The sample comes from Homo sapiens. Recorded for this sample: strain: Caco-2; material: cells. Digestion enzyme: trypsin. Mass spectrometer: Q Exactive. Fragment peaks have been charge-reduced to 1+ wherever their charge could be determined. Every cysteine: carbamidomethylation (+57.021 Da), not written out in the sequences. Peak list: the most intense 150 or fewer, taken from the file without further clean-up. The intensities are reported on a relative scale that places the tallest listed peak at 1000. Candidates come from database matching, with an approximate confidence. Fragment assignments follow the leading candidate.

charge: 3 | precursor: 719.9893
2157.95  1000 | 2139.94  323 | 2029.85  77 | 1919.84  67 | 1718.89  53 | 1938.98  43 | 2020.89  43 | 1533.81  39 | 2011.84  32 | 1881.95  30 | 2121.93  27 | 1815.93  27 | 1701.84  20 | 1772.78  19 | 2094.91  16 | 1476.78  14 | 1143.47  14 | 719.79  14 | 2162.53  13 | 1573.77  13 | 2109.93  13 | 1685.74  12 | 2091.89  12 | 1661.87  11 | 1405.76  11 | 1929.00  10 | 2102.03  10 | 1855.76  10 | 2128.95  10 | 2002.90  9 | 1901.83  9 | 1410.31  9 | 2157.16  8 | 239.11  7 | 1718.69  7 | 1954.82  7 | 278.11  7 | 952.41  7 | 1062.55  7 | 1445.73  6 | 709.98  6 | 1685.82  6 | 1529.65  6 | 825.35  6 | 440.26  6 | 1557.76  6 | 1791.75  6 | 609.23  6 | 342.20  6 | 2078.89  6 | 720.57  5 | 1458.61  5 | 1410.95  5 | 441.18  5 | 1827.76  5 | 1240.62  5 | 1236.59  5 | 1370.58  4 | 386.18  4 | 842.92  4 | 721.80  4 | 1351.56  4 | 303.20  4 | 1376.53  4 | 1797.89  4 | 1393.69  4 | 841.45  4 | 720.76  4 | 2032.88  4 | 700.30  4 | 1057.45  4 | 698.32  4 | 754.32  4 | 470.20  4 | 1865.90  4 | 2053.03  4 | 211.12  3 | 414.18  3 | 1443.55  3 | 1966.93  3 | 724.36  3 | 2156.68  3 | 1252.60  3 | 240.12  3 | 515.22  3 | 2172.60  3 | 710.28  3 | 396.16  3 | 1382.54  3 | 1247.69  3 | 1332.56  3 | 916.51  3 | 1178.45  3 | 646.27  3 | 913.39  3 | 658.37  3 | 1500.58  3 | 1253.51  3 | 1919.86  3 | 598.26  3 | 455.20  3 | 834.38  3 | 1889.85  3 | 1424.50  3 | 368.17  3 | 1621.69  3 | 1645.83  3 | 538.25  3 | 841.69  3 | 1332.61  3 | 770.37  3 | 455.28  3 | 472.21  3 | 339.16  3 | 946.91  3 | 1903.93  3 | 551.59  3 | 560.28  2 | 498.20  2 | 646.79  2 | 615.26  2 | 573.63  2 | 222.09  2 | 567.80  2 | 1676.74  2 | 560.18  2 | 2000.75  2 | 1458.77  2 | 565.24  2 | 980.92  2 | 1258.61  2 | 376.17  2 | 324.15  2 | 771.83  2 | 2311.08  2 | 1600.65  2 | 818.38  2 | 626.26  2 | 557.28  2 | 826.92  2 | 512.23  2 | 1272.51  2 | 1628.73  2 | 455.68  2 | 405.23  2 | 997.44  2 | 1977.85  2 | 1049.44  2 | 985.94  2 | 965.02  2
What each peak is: 303.20 y(3) +VGK; 440.26 y(4) +H; 658.37 y(6) +AF; 825.35 y(7) +E[Cation:Ca]; 1143.47 y(11); 1272.51 y(12) +E; 1458.61 y(14) +SV; 1529.65 y(15) +A; 1628.73 y(16) +V; 1685.74 y(17) +G; 1772.78 y(18) +S; 1919.84 y(19) +F; 2020.89 y(20) +T; 239.11 b(2) +HT; 386.18 b(3) +F; 1500.58 b(15); 1718.69 b(17) +AF; 1855.76 b(18) +H; 1954.82 b(19) +V; 2011.84 b(20) +G; 834.38 y(17)-H2O++; 1901.83 y(19)-H2O; 2002.90 y(20)-H2O; 368.17 b(3)-H2O; 512.23 b(5)-H2O; 211.12 a(2); 1827.76 a(18); 2157.95 precursor
Best match: HTFSGVASVESSSGEAFHVGK and a calcium ion in place of two protons (+37.947 Da), position not fixed by the fragments [tentative, 40%]
Observed mass: 2156.946 Da